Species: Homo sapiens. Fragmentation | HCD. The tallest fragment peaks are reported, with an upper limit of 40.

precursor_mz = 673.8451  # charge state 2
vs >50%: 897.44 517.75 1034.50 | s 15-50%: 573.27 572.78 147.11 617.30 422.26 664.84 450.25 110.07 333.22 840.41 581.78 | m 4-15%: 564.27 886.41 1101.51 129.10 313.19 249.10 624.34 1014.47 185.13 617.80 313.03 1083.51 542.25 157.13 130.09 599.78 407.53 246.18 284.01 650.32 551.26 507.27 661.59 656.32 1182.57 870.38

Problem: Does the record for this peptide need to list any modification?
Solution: None.

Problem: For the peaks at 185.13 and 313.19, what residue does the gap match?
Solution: Difference 128.06, in line with glutamine (Q) (residue mass 128.06).

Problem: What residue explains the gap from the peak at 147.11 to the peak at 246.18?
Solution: With a residue mass of 99.07, valine (V) matches the gap of 99.07.

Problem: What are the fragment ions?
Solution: 110.07 = Imm-H, 129.10 = y1-H2O, 130.09 = y1-NH3, 147.11 = y1, 157.13 = a2, 185.13 = b2, 246.18 = y2, 313.19 = b3, 333.22 = y3, 422.26 = a4, 450.25 = b4, 507.27 = b5, 517.75 = y9++, 542.25 = b10-H2O++, 551.26 = b10++, 572.78 = y10-H2O++, 573.27 = y10-NH3++, 581.78 = y10++, 617.30 = y11++, 624.34 = y5, 664.84 = p-H2O++, 840.41 = y7, 886.41 = b8, 897.44 = y8, 1014.47 = b9, 1034.50 = y9, 1083.51 = b10-H2O, 1101.51 = b10, 1182.57 = b11-H2O

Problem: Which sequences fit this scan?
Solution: LAQHGSEYQSVK
Match confidence: 99%

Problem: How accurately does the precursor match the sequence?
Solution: Calculated m/z: 673.8386; error: +9.7 ppm.

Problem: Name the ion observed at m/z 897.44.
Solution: m/z 897.44 is labelled y8, which refers to the last 8 residues (GSEYQSVK), charge 1+.